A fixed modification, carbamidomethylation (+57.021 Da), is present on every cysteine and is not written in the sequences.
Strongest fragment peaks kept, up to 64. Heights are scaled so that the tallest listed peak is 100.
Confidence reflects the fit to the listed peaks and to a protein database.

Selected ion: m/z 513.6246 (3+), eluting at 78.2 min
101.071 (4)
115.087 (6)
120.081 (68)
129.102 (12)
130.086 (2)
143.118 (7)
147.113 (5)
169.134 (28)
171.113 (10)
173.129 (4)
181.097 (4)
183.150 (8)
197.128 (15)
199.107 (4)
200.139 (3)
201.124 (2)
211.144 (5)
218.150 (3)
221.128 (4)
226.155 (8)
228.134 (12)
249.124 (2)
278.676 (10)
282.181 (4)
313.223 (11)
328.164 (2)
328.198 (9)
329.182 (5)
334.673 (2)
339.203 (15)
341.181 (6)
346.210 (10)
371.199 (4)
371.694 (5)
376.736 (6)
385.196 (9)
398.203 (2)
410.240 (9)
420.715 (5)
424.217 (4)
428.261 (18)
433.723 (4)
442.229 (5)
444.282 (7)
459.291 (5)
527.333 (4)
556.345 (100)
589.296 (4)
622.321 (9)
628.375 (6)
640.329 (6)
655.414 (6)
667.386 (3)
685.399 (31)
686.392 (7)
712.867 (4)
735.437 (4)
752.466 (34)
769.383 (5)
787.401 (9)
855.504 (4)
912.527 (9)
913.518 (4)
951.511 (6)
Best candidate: PKDPTFTPVPIQAK (0.90); or PKDPTTFPVPIQAK (0.05)
These differ by one swap of neighbours.
PTMs: none
Calculated mass: 1537.8504 Da
Precursor error: +1.0 ppm
Bonds covered: 9 of 13
Fragment matches, taking the likeliest candidate:
mz,ion
101.071,immonium Q
120.081,immonium F
129.102,y1-H2O
130.086,y1-NH3
147.113,y1
169.134,PV-CO internal
171.113,PT-CO internal
181.097,PT-H2O internal
183.150,PI-CO internal
197.128,PV internal
199.107,PT internal
200.139,y2-H2O
201.124,y2-NH3
211.144,PI internal
218.150,y2
221.128,TF-CO internal
226.155,b2
249.124,TF internal
278.676,y5²⁺
328.198,y3-H2O
329.182,y3-NH3
334.673,b6-H2O²⁺
339.203,PIQ internal
341.181,b3
346.210,y3
376.736,y7²⁺
385.196,b7-H2O²⁺
410.240,PIQA internal
433.723,b8-H2O²⁺
442.229,KDPT internal
459.291,y4
556.345,y5
655.414,y6
735.437,y7-NH3
752.466,y7
769.383,b7-H2O
787.401,b7

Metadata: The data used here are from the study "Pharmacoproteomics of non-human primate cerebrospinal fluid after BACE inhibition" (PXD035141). The material is from Macaca mulatta. Recorded for this sample: material: cerebrospinal fluid. Peptides were generated by digestion with trypsin. The instrument was Q Exactive, and the fragmentation method was HCD.